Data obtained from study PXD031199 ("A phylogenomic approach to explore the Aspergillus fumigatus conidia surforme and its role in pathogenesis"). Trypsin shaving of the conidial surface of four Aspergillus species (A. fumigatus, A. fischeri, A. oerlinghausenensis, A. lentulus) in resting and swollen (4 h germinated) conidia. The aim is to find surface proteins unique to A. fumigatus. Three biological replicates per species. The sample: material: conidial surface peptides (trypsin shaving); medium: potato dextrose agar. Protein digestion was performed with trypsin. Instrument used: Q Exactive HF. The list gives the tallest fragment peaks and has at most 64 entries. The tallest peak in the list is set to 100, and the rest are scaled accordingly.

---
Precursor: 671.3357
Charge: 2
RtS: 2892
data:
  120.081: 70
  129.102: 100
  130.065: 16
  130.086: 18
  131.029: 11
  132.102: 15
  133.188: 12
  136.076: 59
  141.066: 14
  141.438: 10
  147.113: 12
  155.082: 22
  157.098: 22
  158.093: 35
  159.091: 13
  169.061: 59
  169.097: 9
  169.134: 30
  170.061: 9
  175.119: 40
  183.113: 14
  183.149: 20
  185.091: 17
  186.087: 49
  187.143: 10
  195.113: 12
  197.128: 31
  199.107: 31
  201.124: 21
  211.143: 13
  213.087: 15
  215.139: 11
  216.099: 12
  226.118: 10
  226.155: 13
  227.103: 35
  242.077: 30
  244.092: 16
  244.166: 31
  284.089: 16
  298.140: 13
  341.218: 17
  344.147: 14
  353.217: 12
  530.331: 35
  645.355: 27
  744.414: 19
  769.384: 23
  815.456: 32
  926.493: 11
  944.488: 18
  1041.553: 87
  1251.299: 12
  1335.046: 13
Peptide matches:
  NADPEAVDLLER (99%)
Modified residues: none
Precursor mass error: -0.3 ppm
Share of listed intensity explained: 33%
Cleavages seen: 8 of 11
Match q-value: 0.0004
Precursor neutral mass: 1340.657 Da
Marked peaks: 158.093 is a2, 169.061 is b2-NH3, 175.119 is y1, 186.087 is b2, 284.089 is b3-NH3, 298.140 is PEA internal, 530.331 is y4, 645.355 is y5, 744.414 is y6, 815.456 is y7, 926.493 is y8-H2O, 944.488 is y8, 1041.553 is y9